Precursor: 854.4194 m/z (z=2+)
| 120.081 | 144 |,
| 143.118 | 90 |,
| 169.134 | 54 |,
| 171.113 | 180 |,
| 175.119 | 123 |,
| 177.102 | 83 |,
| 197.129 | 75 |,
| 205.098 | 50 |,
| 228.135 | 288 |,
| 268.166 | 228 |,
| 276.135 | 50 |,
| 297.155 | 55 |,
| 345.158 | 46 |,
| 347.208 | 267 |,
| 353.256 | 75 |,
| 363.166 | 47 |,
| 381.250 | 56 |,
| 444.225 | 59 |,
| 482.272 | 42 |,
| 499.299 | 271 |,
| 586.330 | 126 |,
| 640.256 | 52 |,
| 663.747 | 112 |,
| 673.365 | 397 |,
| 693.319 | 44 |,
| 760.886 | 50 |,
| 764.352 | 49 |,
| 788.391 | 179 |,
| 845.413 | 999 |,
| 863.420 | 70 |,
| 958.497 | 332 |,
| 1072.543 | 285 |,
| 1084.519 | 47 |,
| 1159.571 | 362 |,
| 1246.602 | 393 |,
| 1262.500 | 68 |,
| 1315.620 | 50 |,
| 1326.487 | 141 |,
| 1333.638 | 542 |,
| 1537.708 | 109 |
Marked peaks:
- 175.119: y1
- 499.299: y4
- 586.330: y5
- 673.365: y6
- 788.391: y7
- 845.413: y8
- 958.497: y9
- 1072.543: y10
- 1159.571: y11
- 1246.602: y12
- 1333.638: y13
- 171.113: b2
- 228.135: b3
- 863.420: b9
- 482.272: y4-NH3
- 1315.620: y13-H2O
- 444.225: b5-H2O
- 143.118: a2
- 177.102: internal GF-CO
- 205.098: internal GF
- 276.135: internal AGF
- 363.166: internal AGFS
- 120.081: Imm-F
Match: VAGFSSSNLGDSSPNIR
Estimated confidence: 99%
Mods: none
Calculated mass: 1706.8224 Da
Precursor mass error: +1.1 ppm
Backbone bonds with an ion: 13 of 16
Protein: Neutral ceramidase (asah2, Q5W7F1)
Species: Danio rerio
Termini: one end was not made by the enzyme
Residues the ladder does not order: V1-A2, P14-I16

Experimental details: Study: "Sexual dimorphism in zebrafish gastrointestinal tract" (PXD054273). The sample was prepared from Danio rerio. Recorded for this sample: material: gastrointestinal tract. Proteins were digested with trypsin. Spectra were recorded on Q Exactive HF using HCD fragmentation.